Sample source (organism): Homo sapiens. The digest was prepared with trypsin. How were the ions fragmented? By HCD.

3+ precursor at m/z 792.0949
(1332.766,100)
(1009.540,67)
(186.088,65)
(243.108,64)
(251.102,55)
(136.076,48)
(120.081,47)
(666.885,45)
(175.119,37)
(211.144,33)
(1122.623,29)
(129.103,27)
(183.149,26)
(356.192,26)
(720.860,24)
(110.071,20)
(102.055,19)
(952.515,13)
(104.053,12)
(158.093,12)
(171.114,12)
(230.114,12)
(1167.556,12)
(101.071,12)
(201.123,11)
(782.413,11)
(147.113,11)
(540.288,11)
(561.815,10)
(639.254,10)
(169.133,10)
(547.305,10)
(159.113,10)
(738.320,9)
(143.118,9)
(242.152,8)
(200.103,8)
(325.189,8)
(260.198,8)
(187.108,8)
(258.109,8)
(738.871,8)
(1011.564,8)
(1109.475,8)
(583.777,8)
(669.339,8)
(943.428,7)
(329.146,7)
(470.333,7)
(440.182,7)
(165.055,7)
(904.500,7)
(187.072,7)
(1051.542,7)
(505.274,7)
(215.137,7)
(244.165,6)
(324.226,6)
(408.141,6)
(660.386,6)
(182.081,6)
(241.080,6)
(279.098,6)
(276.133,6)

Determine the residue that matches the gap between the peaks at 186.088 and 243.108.
The interval measures 57.020 and matches glycine (G), residue mass 57.021.

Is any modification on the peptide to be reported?
No.

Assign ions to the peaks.
ion	m/z
y1	175.12
y4	540.29
y6	782.41
y8	952.52
y9	1009.54
y9(2+)	505.27
y10	1122.62
y10(2+)	561.82
y12	1332.77
y12(2+)	666.89
b2	186.09
b3	243.11
b4	356.19
b10	943.43
a2	158.09
int. GL-CO	143.12
int. GL	171.11
int. PL-CO	183.15
int. AGA	200.10
int. PL	211.14
int. QE-CO	230.11
int. QE	258.11
int. PLL	324.23
int. QEA	329.15
imm Q	101.07
imm E	102.06
imm M	104.05
imm H	110.07

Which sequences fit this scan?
{"NAGLMQEAGAVPLLGGLLEHLDR": "90%"}

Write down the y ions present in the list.
y1, y4, y6, y8, y9, y10 and y12.

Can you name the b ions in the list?
b2, b3, b4 and b10.

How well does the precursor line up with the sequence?
The calculated m/z equals 792.0898; accordingly, the error equals +6.5 ppm.

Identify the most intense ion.
The ion at m/z 1332.766 is y12, corresponding to the last 12 residues (PLLGGLLEHLDR), charge 1+.